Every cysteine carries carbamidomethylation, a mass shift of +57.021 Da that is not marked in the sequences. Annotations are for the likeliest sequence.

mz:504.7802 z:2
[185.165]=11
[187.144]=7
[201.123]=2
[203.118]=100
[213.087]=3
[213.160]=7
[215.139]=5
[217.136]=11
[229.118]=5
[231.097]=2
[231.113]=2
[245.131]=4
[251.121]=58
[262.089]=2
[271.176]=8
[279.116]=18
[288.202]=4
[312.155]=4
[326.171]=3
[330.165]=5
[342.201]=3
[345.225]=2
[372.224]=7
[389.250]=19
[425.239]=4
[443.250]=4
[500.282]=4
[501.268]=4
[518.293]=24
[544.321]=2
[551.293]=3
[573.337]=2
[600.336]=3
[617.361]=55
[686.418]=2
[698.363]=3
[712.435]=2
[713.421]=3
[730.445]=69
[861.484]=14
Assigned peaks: {"internal IV-CO": 185.165, "internal TL-CO": 187.144, "internal VE-CO": 201.123, "internal ET-H2O": 213.087, "internal IV": 213.160, "internal TL": 215.139, "internal MI-CO": 217.136, "internal VE": 229.118, "internal ET": 231.097, "internal MI": 245.131, "a2": 251.121, "y2-NH3": 271.176, "b2": 279.116, "y2": 288.202, "internal VET-H2O": 312.155, "internal VET": 330.165, "internal IVE": 342.201, "y3-NH3": 372.224, "y3": 389.250, "internal IVET": 443.250, "y4-H2O": 500.282, "y4-NH3": 501.268, "y4": 518.293, "y5-NH3": 600.336, "y5": 617.361, "y6-H2O": 712.435, "y6-NH3": 713.421, "y6": 730.445, "y7": 861.484}
Possible identities:
* FMIVETLR (prob. 99%)
Mods: none
Chemical formula: C46H77N11O12S
Theoretical neutral mass: 1007.5474 Da
Bonds covered: 6 of 7
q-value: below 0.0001
Observed mass: 1007.546 Da

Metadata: The sample was sourced from Leishmania mexicana MHOM/GT/2001/U1103. Digestion enzyme: trypsin. Mass spectrometer Q Exactive, fragmentation HCD.